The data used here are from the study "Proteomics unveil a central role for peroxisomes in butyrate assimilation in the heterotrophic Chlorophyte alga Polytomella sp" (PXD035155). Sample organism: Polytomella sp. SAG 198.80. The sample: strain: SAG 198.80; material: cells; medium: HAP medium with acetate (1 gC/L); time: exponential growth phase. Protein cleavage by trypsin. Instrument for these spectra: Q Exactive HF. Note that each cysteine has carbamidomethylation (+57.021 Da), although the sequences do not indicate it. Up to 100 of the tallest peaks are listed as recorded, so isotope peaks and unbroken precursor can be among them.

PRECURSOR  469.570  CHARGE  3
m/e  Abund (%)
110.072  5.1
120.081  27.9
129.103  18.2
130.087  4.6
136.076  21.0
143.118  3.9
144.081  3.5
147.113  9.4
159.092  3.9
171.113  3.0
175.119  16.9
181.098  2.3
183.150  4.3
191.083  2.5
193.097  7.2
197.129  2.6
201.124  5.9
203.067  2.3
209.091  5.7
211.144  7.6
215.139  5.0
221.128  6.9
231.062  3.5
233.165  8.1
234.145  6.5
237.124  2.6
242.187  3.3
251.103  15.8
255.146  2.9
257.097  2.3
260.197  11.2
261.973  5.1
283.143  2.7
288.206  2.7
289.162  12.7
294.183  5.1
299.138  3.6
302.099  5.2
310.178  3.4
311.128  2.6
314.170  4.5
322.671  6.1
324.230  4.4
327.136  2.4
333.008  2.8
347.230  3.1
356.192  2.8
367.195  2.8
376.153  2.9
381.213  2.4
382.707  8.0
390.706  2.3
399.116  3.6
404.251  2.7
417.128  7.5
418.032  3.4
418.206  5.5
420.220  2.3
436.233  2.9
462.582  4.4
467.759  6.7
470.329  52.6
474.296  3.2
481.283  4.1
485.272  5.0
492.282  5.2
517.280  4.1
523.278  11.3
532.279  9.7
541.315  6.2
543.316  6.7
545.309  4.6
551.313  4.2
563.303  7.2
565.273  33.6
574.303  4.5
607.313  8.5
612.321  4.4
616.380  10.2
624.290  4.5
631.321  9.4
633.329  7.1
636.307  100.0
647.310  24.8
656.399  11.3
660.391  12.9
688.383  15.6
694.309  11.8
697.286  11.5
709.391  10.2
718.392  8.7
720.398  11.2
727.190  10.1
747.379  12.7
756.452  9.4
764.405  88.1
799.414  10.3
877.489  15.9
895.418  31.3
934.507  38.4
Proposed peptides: {"IDDEGLKAFENR": "99%"}
Molecular formula: C60H95N17O22; Theoretical neutral mass: 1405.6838 Da; Cleavages seen: 10 of 11; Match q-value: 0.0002; From protein: MPN domain-containing protein (PPAR00522_LOCUS19706, A0A7S0VFW5)
Labelled peaks:
  636.31 y5
  764.41 y6
  934.51 y8
  565.27 y4
  120.08 imm. F
  647.31 y11^2
  175.12 y1
  877.49 y7
  289.16 y2
  747.38 y6-NH3
  523.28 y9-H2O^2
  532.28 y9^2
  382.71 y6^2
  417.13 internal DDEG
  467.76 y8^2
  201.12 a2
  418.21 y3
  302.10 internal DEG
  143.12 internal GL-CO
  231.06 internal DD
  242.19 internal LK
  171.11 internal GL
  283.14 y4^2
  203.07 internal DD-CO